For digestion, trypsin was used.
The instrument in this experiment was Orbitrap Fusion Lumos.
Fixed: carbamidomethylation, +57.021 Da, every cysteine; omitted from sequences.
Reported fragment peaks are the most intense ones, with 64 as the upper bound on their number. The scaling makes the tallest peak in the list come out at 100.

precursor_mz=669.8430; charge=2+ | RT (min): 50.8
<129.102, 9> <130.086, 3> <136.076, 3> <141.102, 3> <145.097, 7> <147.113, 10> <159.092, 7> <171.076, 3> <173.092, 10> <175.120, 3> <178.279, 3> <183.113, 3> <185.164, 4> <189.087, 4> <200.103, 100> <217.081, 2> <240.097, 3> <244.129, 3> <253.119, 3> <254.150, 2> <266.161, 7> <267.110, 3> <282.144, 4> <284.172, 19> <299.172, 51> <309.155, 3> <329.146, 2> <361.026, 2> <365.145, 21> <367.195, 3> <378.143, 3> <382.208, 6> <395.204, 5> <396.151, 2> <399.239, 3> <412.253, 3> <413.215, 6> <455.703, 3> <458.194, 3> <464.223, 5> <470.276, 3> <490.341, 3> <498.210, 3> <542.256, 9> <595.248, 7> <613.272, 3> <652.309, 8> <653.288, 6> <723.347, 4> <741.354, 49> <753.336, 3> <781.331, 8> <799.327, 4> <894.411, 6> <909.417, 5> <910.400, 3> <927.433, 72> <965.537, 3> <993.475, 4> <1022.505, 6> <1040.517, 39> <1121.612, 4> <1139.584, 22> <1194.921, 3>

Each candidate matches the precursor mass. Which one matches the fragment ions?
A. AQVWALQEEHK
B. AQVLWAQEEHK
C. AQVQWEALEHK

Candidate B, AQVLWAQEEHK. b and y ions matched: 8 for A, 12 for B and 7 for C.

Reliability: very high
Explained peaks: 200.103 [b2]; 927.433 [y7]; 299.172 [b3]; 741.354 [y6]; 1040.517 [y8]; 1139.584 [y9]; 284.172 [y2]; 147.113 [y1]; 542.256 [y4]; 129.102 [y1-H2O]; 652.309 [y5-H2O]; 266.161 [y2-H2O]; 159.092 [imm. W]; 413.215 [y3]; 653.288 [y5-NH3]; 1022.505 [y8-H2O]; 395.204 [y3-H2O]; 909.417 [y7-H2O]; 464.223 [y7++]; 723.347 [y6-H2O]; 282.144 [b3-NH3]; 130.086 [y1-NH3]; 412.253 [b4]; 470.276 [internal VLWA]; 910.400 [y7-NH3]; 399.239 [internal VLW]; 378.143 [internal EEH-H2O]; 455.703 [y7-NH3++]; 267.110 [internal EH]; 329.146 [internal AQE]; 396.151 [internal EEH]